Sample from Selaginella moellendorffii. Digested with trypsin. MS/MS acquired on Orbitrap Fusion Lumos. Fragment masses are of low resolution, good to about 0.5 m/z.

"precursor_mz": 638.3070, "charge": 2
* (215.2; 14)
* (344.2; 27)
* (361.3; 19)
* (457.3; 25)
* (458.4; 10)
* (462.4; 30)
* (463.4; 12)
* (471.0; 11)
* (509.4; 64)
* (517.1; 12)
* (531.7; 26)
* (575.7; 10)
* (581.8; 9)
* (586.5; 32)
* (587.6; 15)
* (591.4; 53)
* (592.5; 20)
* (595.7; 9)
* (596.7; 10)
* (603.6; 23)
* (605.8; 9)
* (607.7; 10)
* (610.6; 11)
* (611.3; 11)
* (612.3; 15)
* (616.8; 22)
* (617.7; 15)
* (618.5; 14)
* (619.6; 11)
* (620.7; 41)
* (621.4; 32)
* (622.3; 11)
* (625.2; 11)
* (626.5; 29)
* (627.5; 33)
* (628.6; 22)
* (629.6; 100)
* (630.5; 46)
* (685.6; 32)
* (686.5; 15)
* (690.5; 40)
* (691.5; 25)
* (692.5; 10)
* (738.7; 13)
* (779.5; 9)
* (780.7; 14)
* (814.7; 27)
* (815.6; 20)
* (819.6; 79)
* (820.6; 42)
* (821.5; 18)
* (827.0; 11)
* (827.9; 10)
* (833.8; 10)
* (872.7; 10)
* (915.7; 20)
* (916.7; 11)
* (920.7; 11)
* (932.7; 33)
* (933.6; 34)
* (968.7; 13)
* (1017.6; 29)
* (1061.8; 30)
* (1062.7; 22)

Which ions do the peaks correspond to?
361.3 is y3 +ADR, 462.4 is y4 +T, 591.4 is y5 +E, 690.5 is y6 +V, 819.6 is y7 +E, 932.7 is y8 +I, 1061.8 is y9 +E, 215.2 is b2 +DV, 344.2 is b3 +E, 457.3 is b4 +I, 586.5 is b5 +E, 685.6 is b6 +V, 814.7 is b7 +E, 915.7 is b8 +T, 968.7 is b9-H2O, 629.6 is parent-H2O^2, 458.4 is b4 13C, 463.4 is y4 13C, 587.6 is b5 13C, 592.5 is y5 13C, 686.5 is b6 13C, 820.6 is y7 13C, 916.7 is b8 13C, 1062.7 is y9 13C

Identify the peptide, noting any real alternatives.
DVEIEVETADR
Confidence: firm

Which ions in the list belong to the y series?
y3, y4, y5, y6, y7, y8 and y9.